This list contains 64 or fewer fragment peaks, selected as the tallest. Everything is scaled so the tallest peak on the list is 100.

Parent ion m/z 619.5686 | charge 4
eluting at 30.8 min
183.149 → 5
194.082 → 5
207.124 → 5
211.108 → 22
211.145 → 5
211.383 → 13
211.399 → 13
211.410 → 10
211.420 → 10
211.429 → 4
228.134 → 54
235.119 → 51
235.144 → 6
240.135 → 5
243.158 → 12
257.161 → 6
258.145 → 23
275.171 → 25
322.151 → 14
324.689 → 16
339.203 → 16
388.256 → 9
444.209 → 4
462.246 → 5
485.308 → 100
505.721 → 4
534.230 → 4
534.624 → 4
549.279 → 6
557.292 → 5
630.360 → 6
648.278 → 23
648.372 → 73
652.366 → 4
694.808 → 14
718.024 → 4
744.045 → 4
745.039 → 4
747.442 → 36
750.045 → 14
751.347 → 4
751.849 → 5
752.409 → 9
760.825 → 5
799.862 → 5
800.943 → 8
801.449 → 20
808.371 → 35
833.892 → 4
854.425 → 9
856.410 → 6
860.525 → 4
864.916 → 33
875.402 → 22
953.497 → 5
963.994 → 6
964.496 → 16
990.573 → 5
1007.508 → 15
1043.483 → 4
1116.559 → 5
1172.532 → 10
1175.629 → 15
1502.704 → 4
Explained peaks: [(275.17, "y_2 +QK"), (388.26, "y_3 +I"), (485.31, "y_4 +P"), (243.16, "y_4++"), (648.37, "y_5 +Y"), (324.69, "y_5++"), (747.44, "y_6 +V"), (860.53, "y_7 +I"), (1175.63, "y_10 +GEE"), (652.37, "y_11++ +K"), (752.41, "y_13++ +AE"), (963.99, "y_17++"), (1007.51, "y_18++ +S"), (750.05, "y_20+++ +PH"), (228.13, "b_2 +VQ"), (462.25, "b_4 +PH"), (549.28, "b_5 +S"), (875.40, "b_8 +PDN"), (1043.48, "b_10 +PA"), (1172.53, "b_11 +E"), (808.37, "b_15++"), (864.92, "b_16++ +I"), (257.16, "y_2-H2O"), (258.15, "y_2-NH3"), (211.11, "b_2-NH3"), (799.86, "b_15-NH3++"), (183.15, "internal PI-CO"), (207.12, "internal PH-CO"), (211.15, "internal PI"), (235.12, "internal PH"), (322.15, "internal PHS"), (339.20, "internal PIQ"), (444.21, "internal EKGE"), (534.23, "internal PHSPD"), (648.28, "internal PHSPDN")]
Best match: VQPHSPDNPAEKGEEIVYPIQK (99%)
Mods: none
Chemical formula: C110H171N29O36
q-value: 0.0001
From protein: DNA-directed RNA polymerase subunit beta (rpoB, P77965)
Organism: Synechocystis sp.
Neutral mass: 2474.245 Da
Order not fixed by the main ion series: V1-Q2, P3-H4, P6-N8, G13-E15, Q21-K22

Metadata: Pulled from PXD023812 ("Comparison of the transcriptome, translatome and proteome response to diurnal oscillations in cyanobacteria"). Species: Synechocystis sp. PCC 6803 substr. GT-I. The sample: strain: PCC 6803 substrain GT-I; material: cells; medium: BG-11; setting: turbidostat photobioreactor, artificial day-night light regime, 7% CO2. The digestion used trypsin. Spectra from Q Exactive HF, fragmentation method HCD.